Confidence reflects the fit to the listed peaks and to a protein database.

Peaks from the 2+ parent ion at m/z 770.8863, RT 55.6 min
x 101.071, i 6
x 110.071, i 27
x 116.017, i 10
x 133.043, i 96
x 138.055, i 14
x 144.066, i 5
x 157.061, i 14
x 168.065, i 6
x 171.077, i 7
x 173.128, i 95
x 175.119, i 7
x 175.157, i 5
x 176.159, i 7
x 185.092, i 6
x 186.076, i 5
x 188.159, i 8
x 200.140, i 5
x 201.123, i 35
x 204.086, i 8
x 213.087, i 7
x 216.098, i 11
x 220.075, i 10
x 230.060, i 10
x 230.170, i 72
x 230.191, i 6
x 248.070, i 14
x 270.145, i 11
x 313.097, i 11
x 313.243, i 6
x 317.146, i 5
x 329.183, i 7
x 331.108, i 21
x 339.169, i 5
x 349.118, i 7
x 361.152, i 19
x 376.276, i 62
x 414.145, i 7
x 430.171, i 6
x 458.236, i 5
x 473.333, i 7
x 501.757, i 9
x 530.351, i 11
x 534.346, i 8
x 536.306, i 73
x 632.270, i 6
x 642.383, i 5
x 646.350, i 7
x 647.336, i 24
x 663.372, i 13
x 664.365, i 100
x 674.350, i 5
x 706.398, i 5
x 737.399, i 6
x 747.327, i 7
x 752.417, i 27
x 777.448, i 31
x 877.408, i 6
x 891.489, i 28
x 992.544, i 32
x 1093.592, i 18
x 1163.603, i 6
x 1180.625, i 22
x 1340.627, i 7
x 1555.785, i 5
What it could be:
#1 SIC[+57.0215]STTNIQC[+57.0215]K[+229.1629], near certain
Theoretical neutral mass: 1539.7588 Da
Precursor mass error: -0.5 ppm
Cleavages seen: 9 of 10
Residues the ladder does not order: S1-I2
Assigned peaks:
x 101.071, i 6, annotation imm Q
x 110.071, i 27, annotation n/a
x 116.017, i 10, annotation n/a
x 133.043, i 96, annotation imm C(cam)
x 138.055, i 14, annotation n/a
x 144.066, i 5, annotation n/a
x 157.061, i 14, annotation n/a
x 168.065, i 6, annotation n/a
x 171.077, i 7, annotation n/a
x 173.128, i 95, annotation a2
x 175.119, i 7, annotation n/a
x 175.157, i 5, annotation n/a
x 176.159, i 7, annotation n/a
x 185.092, i 6, annotation n/a
x 186.076, i 5, annotation n/a
x 188.159, i 8, annotation n/a
x 200.140, i 5, annotation n/a
x 201.123, i 35, annotation b2
x 204.086, i 8, annotation n/a
x 213.087, i 7, annotation n/a
x 216.098, i 11, annotation int. TN
x 220.075, i 10, annotation int. C[+57.0215]S-28
x 230.060, i 10, annotation int. C[+57.0215]S-18
x 230.170, i 72, annotation intact tag
x 230.191, i 6, annotation n/a
x 248.070, i 14, annotation int. C[+57.0215]S
x 270.145, i 11, annotation n/a
x 313.097, i 11, annotation n/a
x 313.243, i 6, annotation n/a
x 317.146, i 5, annotation int. TTN
x 329.183, i 7, annotation int. TNI
x 331.108, i 21, annotation int. C[+57.0215]ST-18
x 339.169, i 5, annotation n/a
x 349.118, i 7, annotation int. C[+57.0215]ST
x 361.152, i 19, annotation b3
x 376.276, i 62, annotation y1
x 414.145, i 7, annotation n/a
x 430.171, i 6, annotation b4-18
x 458.236, i 5, annotation n/a
x 473.333, i 7, annotation n/a
x 501.757, i 9, annotation n/a
x 530.351, i 11, annotation n/a
x 534.346, i 8, annotation n/a
x 536.306, i 73, annotation y2
x 632.270, i 6, annotation b6-18
x 642.383, i 5, annotation n/a
x 646.350, i 7, annotation y3-18
x 647.336, i 24, annotation y3-17
x 663.372, i 13, annotation n/a
x 664.365, i 100, annotation y3
x 674.350, i 5, annotation n/a
x 706.398, i 5, annotation n/a
x 737.399, i 6, annotation n/a
x 747.327, i 7, annotation n/a
x 752.417, i 27, annotation n/a
x 777.448, i 31, annotation y4
x 877.408, i 6, annotation b8
x 891.489, i 28, annotation y5
x 992.544, i 32, annotation y6
x 1093.592, i 18, annotation y7
x 1163.603, i 6, annotation y8-17
x 1180.625, i 22, annotation y8
x 1340.627, i 7, annotation n/a
x 1555.785, i 5, annotation n/a

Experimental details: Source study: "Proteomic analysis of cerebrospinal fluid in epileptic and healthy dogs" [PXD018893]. Source organism: Canis lupus familiaris. Experimental condition: material: cerebrospinal fluid. Protease for the digest: trypsin. Run on Q Exactive Plus.